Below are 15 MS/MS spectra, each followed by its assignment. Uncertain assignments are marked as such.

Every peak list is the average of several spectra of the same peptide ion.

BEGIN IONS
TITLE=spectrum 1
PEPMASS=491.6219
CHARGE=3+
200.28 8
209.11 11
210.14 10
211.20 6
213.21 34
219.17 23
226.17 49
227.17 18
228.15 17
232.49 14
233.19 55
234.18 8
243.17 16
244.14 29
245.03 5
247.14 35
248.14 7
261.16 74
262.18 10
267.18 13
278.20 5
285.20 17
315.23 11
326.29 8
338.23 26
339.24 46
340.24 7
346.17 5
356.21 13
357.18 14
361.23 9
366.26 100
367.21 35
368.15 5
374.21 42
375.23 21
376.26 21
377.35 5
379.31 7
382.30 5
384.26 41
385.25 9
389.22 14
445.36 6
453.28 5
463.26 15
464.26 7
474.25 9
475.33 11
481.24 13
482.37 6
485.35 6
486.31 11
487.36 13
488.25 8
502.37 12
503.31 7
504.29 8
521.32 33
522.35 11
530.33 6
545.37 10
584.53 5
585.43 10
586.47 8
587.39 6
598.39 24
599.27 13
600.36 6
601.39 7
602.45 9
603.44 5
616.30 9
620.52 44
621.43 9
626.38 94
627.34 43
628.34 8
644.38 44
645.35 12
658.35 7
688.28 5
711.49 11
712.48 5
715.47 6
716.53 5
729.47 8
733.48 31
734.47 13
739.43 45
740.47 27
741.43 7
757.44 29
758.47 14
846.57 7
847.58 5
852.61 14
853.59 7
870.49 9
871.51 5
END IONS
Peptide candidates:
- Q(pyro)VGVPYIIVFLNK, 0.99
Mods: cyclisation to pyroglutamate on Q1
Theoretical neutral mass: 1471.8439 Da
Cleavages seen: 6 of 12
Residues the ladder does not order: Q1-Y6, N12-K13
Annotated peaks: 261.16 (y2), 374.21 (y3), 521.32 (y4), 620.52 (y5), 733.48 (y6), 846.57 (y7), 243.17 (y2-H2O), 244.14 (y2-NH3), 356.21 (y3-H2O), 357.18 (y3-NH3), 504.29 (y4-NH3), 522.35 (y4 M+1), 621.43 (y5 M+1), 734.47 (y6 M+1)

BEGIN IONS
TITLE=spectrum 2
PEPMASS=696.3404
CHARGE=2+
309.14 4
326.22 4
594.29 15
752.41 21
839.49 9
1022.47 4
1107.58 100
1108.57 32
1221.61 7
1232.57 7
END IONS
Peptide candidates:
- GINPNGSIEFGMR, 0.90
Mods: none
Theoretical neutral mass: 1390.6663 Da
Cleavages seen: 4 of 12
Protein match: Cyclic di-GMP-binding protein (bcsB, P37652)
Organism: Escherichia coli
Residues the ladder does not order: G1-I2, P4-G6, I8-R13
Annotated peaks: 752.41 (y6), 839.49 (y7), 1107.58 (y10), 1221.61 (y11), 1108.57 (y10 M+1)

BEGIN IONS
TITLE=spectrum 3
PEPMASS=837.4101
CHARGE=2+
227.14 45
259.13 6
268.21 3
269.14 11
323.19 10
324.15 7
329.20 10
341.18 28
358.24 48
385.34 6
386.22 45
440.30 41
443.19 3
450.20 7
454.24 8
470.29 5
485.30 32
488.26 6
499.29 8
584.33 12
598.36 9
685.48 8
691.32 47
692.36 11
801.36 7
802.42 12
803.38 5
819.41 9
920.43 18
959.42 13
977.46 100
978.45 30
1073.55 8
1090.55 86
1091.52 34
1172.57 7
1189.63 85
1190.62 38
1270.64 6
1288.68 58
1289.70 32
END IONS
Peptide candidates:
- GN(deam)NVVVLGTQWGDEGK, 0.65
- GNN(deam)VVVLGTQWGDEGK, 0.25
The peaks do not settle the modification site.
Protein match: Adenylosuccinate synthetase (purA, P0A7D4)
Organism: Escherichia coli
Annotated peaks (top candidate): 691.32 (y6), 819.41 (y7), 920.43 (y8), 977.46 (y9), 1090.55 (y10), 1189.63 (y11), 1288.68 (y12), 386.22 (b4), 485.30 (b5), 584.33 (b6), 488.26 (y5-NH3), 801.36 (y7-H2O), 802.42 (y7-NH3), 959.42 (y9-H2O), 1073.55 (y10-NH3), 1172.57 (y11-NH3), 1270.64 (y12-H2O), 685.48 (y13-H2O++), 269.14 (b3-H2O), 259.13 (a3), 358.24 (a4), 692.36 (y6 M+1), 803.38 (y7-NH3 M+1), 978.45 (y9 M+1), 1091.52 (y10 M+1), 1190.62 (y11 M+1), 1289.70 (y12 M+1)

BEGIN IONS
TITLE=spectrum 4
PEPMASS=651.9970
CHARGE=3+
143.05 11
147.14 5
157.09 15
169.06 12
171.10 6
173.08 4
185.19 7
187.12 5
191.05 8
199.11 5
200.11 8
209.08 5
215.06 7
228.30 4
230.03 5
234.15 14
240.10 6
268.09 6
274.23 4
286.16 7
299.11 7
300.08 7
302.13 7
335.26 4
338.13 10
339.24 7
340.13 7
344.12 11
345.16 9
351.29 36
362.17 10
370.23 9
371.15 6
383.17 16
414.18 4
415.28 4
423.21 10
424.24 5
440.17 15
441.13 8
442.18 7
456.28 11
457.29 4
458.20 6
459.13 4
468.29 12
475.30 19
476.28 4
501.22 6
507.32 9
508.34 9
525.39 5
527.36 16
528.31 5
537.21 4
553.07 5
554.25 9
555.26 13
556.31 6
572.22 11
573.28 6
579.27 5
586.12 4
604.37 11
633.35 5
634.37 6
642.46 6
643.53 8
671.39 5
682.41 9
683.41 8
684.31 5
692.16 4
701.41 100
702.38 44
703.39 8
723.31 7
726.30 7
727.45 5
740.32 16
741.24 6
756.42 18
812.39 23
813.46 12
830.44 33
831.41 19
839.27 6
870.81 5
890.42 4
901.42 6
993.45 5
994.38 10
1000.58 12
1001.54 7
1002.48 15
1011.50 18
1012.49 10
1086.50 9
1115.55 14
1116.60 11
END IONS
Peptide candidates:
- ALDNSAPAVDGIEPELQSK, 0.99
Mods: none
Theoretical neutral mass: 1952.9691 Da
Cleavages seen: 17 of 18
Protein match: NADH-quinone oxidoreductase subunit G (nuoG, P33602)
Organism: Escherichia coli
Residues the ladder does not order: A1-L2
Annotated peaks: 147.14 (y1), 234.15 (y2), 362.17 (y3), 475.30 (y4), 604.37 (y5), 701.41 (y6), 351.29 (y6++), 830.44 (y7), 1000.58 (y9), 1115.55 (y10), 643.53 (y12++), 185.19 (b2), 300.08 (b3), 414.18 (b4), 501.22 (b5), 572.22 (b6), 740.32 (b8), 1011.50 (b11), 812.39 (y7-H2O), 555.26 (b6-NH3), 723.31 (b8-NH3), 993.45 (b11-H2O), 157.09 (a2), 476.28 (y4 M+1), 556.31 (b6-NH3 M+1), 702.38 (y6 M+1), 741.24 (b8 M+1), 813.46 (y7-H2O M+1), 831.41 (y7 M+1), 1001.54 (y9 M+1), 1012.49 (b11 M+1), 1116.60 (y10 M+1)

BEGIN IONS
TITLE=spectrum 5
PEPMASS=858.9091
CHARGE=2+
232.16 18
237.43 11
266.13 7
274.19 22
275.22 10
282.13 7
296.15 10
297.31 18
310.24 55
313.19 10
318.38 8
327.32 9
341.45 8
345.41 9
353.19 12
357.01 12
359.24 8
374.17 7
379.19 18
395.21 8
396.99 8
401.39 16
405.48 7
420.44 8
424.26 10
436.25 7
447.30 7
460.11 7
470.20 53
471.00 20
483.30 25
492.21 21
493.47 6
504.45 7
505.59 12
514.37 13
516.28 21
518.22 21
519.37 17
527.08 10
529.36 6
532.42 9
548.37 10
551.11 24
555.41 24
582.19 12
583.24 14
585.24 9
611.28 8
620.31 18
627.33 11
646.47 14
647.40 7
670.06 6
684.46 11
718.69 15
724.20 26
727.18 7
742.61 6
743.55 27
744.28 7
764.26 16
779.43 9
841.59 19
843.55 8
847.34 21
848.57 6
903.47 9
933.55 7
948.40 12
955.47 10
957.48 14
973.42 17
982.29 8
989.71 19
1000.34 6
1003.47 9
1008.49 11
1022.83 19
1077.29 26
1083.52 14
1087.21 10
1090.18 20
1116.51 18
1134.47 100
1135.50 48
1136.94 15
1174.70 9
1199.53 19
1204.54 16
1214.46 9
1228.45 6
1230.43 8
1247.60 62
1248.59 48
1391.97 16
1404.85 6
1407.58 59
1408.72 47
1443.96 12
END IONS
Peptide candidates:
- PVLC(cam)IGETEAENEAGK, 0.99
Mods: carbamidomethylation on C4
Theoretical neutral mass: 1715.8036 Da
Cleavages seen: 7 of 15
Protein match: Triosephosphate isomerase (tpiA, P0A858)
Organism: Escherichia coli
Residues the ladder does not order: P1-L3, E9-E11, N12-K16
Annotated peaks: 518.22 (y5), 847.34 (y8), 424.26 (y8++), 948.40 (y9), 1077.29 (y10), 1134.47 (y11), 1247.60 (y12), 1407.58 (y13), 310.24 (b3), 470.20 (b4), 583.24 (b5), 1199.53 (b11), 282.13 (a3), 471.00 (b4 M+1), 1135.50 (y11 M+1), 1248.59 (y12 M+1), 1408.72 (y13 M+1)

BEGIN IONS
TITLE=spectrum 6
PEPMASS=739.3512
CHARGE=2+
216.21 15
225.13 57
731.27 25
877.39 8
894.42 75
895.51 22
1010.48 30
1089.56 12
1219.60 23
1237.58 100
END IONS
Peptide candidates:
- IQLNDC(cam)DTNVASK, 0.60
Annotated peaks: 894.42 (y8), 216.21 (y2-H2O), 877.39 (y8-NH3), 1219.60 (y11-NH3), 225.13 (b2-NH3), 731.27 (parent-NH3++), 895.51 (y8 M+1)

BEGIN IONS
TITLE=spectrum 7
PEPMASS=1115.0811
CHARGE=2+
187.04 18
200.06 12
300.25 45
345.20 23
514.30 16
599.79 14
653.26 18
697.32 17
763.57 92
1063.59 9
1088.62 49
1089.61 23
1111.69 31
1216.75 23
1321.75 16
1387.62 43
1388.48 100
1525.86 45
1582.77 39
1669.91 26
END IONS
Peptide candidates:
- GELLFSGPPDQPYLNIEAIR, 0.90
Mods: none
Theoretical neutral mass: 2228.1477 Da
Cleavages seen: 7 of 19
Protein match: Translocation and assembly module subunit TamB (tamB, P39321)
Organism: Escherichia coli
Residues the ladder does not order: G1-E2, L4-F5, P8-D10, P12-R20
Annotated peaks: 1088.62 (y9), 1216.75 (y10), 1525.86 (y13), 763.57 (y13++), 1582.77 (y14), 1669.91 (y15), 187.04 (b2), 300.25 (b3), 697.32 (y6-H2O), 599.79 (y10-H2O++), 1089.61 (y9 M+1)

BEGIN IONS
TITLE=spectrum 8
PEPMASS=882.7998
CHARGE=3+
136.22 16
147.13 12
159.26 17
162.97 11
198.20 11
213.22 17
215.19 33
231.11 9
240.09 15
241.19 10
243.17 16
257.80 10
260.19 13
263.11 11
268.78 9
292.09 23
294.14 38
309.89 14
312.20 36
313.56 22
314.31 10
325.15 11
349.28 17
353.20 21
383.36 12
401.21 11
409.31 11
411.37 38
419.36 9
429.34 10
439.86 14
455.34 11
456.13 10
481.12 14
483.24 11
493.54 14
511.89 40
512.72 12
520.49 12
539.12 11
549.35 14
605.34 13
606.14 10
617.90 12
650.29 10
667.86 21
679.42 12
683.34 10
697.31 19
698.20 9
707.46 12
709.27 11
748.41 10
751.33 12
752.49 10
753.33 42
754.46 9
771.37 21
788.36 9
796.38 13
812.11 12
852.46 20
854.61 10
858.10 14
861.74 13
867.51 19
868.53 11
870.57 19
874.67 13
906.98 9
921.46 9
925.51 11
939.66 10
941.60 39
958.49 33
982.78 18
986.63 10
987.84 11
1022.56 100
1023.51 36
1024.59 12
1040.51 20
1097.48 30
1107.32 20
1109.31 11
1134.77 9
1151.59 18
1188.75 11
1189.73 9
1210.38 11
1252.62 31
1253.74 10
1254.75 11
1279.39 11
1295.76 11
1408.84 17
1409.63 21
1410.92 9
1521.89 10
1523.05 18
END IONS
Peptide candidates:
- EISVPAAISAWLGVTEPAM(ox)YGINLK, 0.99
Mods: oxidation on M19
Theoretical neutral mass: 2645.3775 Da
Cleavages seen: 13 of 24
Protein match: PTS system trehalose-specific EIIBC component (treB, P36672)
Organism: Escherichia coli
Residues the ladder does not order: E1-I2, S3-V4, P5-A10, A18-M19, Y20-N23
Annotated peaks: 147.13 (y1), 260.19 (y2), 707.46 (y6), 925.51 (y8), 1022.56 (y9), 511.89 (y9++), 1151.59 (y10), 1252.62 (y11), 1408.84 (y13), 1521.89 (y14), 243.17 (b2), 429.34 (b4), 939.66 (b10), 1295.76 (b13), 748.41 (b15++), 861.74 (b17++), 312.20 (b3-H2O), 411.37 (b4-H2O), 650.29 (b7-H2O), 921.46 (b10-H2O), 215.19 (a2), 854.61 (y15++ or y7), 136.22 (imm Y), 159.26 (imm W), 1023.51 (y9 M+1), 1253.74 (y11 M+1)

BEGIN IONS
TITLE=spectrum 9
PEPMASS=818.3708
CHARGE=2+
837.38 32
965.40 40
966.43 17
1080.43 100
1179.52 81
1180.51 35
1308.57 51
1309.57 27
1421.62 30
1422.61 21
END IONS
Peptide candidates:
- ITLEVDQDESSEDR, 0.90
Mods: none
Theoretical neutral mass: 1634.7271 Da
Cleavages seen: 6 of 13
Protein match: Phosphotransferase RcsD (rcsD, P39838)
Organism: Escherichia coli
Residues the ladder does not order: I1-T2, D8-R14
Annotated peaks: 837.38 (y7), 965.40 (y8), 1080.43 (y9), 1179.52 (y10), 1308.57 (y11), 1421.62 (y12), 966.43 (y8 M+1), 1180.51 (y10 M+1), 1309.57 (y11 M+1), 1422.61 (y12 M+1)

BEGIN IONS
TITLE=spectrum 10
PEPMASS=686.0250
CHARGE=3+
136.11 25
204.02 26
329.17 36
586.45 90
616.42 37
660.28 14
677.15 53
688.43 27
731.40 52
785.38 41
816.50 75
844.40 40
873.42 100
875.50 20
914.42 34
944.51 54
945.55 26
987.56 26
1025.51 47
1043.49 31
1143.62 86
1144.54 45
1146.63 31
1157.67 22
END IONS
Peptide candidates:
- NLQQLNAQMAQEAINLTR, 0.60
Annotated peaks: 616.42 (y5), 816.50 (y7), 944.51 (y8), 1146.63 (y10), 945.55 (y8 M+1)

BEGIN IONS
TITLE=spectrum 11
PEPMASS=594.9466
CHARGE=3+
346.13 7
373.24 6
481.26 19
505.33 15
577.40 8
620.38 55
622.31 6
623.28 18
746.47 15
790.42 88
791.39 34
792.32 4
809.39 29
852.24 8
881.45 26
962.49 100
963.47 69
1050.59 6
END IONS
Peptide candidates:
- DVHEAAADALGLDDSQR, 0.90
Mods: none
Theoretical neutral mass: 1781.8180 Da
Cleavages seen: 7 of 16
Protein match: Type IV methyl-directed restriction enzyme EcoKMrr (mrr, P24202)
Organism: Escherichia coli
Residues the ladder does not order: D1-E4, A7-D8, A9-L10, D14-R17
Annotated peaks: 505.33 (y4), 620.38 (y5), 790.42 (y7), 481.26 (b4), 623.28 (b6), 809.39 (b8), 1050.59 (b11), 373.24 (y3-NH3), 791.39 (y7 M+1)

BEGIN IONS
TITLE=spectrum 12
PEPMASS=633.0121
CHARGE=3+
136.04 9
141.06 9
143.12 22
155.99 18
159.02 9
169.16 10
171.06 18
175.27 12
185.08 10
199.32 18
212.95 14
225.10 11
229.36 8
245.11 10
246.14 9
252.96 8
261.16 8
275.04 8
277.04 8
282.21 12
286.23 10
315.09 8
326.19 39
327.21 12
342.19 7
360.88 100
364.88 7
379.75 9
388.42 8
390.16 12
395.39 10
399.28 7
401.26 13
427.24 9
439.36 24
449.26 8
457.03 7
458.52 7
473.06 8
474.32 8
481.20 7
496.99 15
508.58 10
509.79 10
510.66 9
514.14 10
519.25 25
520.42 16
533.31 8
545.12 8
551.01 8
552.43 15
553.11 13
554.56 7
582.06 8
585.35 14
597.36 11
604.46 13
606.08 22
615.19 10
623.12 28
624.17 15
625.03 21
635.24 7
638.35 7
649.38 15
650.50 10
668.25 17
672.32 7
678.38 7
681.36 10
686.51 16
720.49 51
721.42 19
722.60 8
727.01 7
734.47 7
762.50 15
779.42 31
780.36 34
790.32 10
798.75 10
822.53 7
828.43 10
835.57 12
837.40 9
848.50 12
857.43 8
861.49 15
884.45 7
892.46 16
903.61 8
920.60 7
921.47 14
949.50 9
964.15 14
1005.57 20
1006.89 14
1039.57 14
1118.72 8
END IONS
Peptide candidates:
- FGGQEFLIGLDPALLLGH, 0.99
Mods: none
Theoretical neutral mass: 1896.0145 Da
Cleavages seen: 11 of 17
Protein match: PTS system galactitol-specific EIIC component (gatC, P69831)
Organism: Escherichia coli
Residues the ladder does not order: F1-Q4, F6-L7, P12-A13, L16-G17
Annotated peaks: 155.99 (y1), 326.19 (y3), 439.36 (y4), 552.43 (y5), 720.49 (y7), 360.88 (y7++), 835.57 (y8), 1005.57 (y10), 1118.72 (y11), 390.16 (b4), 519.25 (b5), 779.42 (b7), 892.46 (b8), 949.50 (b9), 551.01 (y11-H2O++), 721.42 (y7 M+1)

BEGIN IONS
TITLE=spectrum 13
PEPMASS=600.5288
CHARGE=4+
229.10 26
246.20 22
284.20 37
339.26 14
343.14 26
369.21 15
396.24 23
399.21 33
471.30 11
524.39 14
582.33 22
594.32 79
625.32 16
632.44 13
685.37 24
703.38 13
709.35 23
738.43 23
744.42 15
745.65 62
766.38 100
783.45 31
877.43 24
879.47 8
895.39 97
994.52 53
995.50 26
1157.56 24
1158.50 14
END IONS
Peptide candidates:
- ALQGEQGVVEC(cam)AYVEGDGQYAR, 0.90
Mods: carbamidomethylation on C11
Theoretical neutral mass: 2398.0859 Da
Cleavages seen: 8 of 21
Protein match: Malate dehydrogenase (mdh, P61889)
Organism: Escherichia coli
Residues the ladder does not order: A1-V8, V9-A12, G18-Y20, A21-R22
Annotated peaks: 246.20 (y2), 594.32 (y5), 709.35 (y6), 766.38 (y7), 895.39 (y8), 994.52 (y9), 1157.56 (y10), 783.45 (b8), 703.38 (b13++), 229.10 (y2-NH3), 877.43 (y8-H2O), 471.30 (a5), 995.50 (y9 M+1), 1158.50 (y10 M+1)

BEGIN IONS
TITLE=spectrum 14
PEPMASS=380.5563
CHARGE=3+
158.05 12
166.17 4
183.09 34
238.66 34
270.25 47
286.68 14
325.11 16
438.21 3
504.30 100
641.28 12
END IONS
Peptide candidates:
- IRPHHPLNR, 0.90
Mods: none
Theoretical neutral mass: 1138.6472 Da
Cleavages seen: 3 of 8
Protein match: 23S rRNA 5-hydroxycytidine C2501 synthase (rlhA, P76104)
Organism: Escherichia coli
Residues the ladder does not order: I1-R2, P3-H4, P6-R9
Annotated peaks: 270.25 (b2), 504.30 (b4), 641.28 (b5), 158.05 (y1-NH3)

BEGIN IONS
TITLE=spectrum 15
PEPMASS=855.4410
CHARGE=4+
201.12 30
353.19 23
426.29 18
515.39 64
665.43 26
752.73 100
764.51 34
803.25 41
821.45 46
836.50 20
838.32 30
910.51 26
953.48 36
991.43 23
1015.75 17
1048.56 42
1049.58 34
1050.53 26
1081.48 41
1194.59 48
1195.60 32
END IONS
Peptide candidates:
- NVHLSGGVGIGGVLEPLQANPTIIEDN(deam)C(cam)FIGAR, 0.55
- NVHLSGGVGIGGVLEPLQAN(deam)PTIIEDNC(cam)FIGAR, 0.35
The peaks do not settle the modification site.
Protein match: 2,3,4,5-tetrahydropyridine-2,6-dicarboxylate N-succinyltransferase (dapD, P0A9D8)
Organism: Escherichia coli
Annotated peaks (top candidate): 838.32 (y7), 953.48 (y8), 1195.60 (y10), 910.51 (y16++), 1015.75 (y18++), 665.43 (b7), 764.51 (b8), 821.45 (b9), 991.43 (b11), 1048.56 (b12), 1049.58 (b12 M+1)

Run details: Derived from Escherichia coli. How were the ions fragmented? By HCD. MS2 resolution: low (0.5 m/z tolerance).